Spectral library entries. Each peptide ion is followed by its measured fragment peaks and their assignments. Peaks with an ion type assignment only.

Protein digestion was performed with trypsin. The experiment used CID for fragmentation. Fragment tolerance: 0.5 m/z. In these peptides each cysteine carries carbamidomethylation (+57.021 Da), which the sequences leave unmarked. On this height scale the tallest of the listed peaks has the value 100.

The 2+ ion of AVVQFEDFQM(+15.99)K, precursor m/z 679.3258
422.1	11	y3
545.0	22	b5
569.1	14	y4
594.3	100	y9 2+
657.1	12	b6-NH3
670.1	43	prec-H2O 2+
671.1	53	prec-NH3 2+
789.1	12	b7
813.0	32	y6
814.0	16	y6 M+1
936.1	17	b8
960.1	37	y7
1088.2	12	y8
Probability correct: 0.99